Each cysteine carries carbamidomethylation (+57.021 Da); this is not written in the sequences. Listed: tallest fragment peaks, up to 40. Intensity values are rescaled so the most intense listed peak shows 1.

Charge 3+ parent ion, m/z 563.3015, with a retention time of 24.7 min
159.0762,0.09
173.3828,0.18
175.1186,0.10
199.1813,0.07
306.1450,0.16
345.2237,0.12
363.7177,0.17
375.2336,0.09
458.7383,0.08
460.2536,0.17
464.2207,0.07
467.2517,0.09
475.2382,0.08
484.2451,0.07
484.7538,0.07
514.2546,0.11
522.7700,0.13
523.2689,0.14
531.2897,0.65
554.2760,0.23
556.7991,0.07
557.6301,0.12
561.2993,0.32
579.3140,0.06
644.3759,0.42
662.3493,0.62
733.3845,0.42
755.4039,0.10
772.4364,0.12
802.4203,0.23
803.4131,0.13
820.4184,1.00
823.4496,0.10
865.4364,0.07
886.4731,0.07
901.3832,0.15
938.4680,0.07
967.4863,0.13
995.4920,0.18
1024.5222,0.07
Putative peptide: RKLESGMNQLADAVR 0.99
Modifications: none
Molecular formula: C69H122N24O23S
Precursor mass error: -0.5 ppm
Intensity explained: 36%
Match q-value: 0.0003
Species: Ferrimicrobium acidiphilum
Measured neutral mass: 1686.883 Da
Residues the ladder does not order: R1-M7, A13-V14
Peak labels:
159.0762,0.09 [n/a]
173.3828,0.18 [n/a]
175.1186,0.10 [y1]
199.1813,0.07 [n/a]
306.1450,0.16 [n/a]
345.2237,0.12 [y3]
363.7177,0.17 [n/a]
375.2336,0.09 [n/a]
458.7383,0.08 [b8 2+]
460.2536,0.17 [y4]
464.2207,0.07 [n/a]
467.2517,0.09 [n/a]
475.2382,0.08 [n/a]
484.2451,0.07 [n/a]
484.7538,0.07 [n/a]
514.2546,0.11 [y5-NH3]
522.7700,0.13 [b9 2+]
523.2689,0.14 [b9 2+ iso1]
531.2897,0.65 [y5]
554.2760,0.23 [n/a]
556.7991,0.07 [n/a]
557.6301,0.12 [precursor-NH3 3+]
561.2993,0.32 [n/a]
579.3140,0.06 [b10 2+]
644.3759,0.42 [y6]
662.3493,0.62 [n/a]
733.3845,0.42 [n/a]
755.4039,0.10 [y7-NH3]
772.4364,0.12 [y7]
802.4203,0.23 [b7]
803.4131,0.13 [n/a]
820.4184,1.00 [n/a]
823.4496,0.10 [n/a]
865.4364,0.07 [n/a]
886.4731,0.07 [y8]
901.3832,0.15 [n/a]
938.4680,0.07 [n/a]
967.4863,0.13 [n/a]
995.4920,0.18 [n/a]
1024.5222,0.07 [n/a]
Another precursor seems to contribute: TGFSATGELSR, charge 2, m/z 563.28; its peaks: 159.0762 (b2); 306.1450 (b3); 375.2336 (y3); 561.2993 (y5); 662.3493 (y6); 733.3845 (y7); 820.4184 (y8); 967.4863 (y9)

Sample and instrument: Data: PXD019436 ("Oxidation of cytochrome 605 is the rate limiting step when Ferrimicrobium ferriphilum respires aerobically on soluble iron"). Sample organism: Ferrimicrobium acidiphilum DSM 19497. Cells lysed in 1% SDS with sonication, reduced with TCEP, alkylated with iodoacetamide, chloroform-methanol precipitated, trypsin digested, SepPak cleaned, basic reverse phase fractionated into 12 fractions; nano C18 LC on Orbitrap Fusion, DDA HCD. Cleaved with trypsin. Instrument: Orbitrap Fusion; fragmentation: HCD.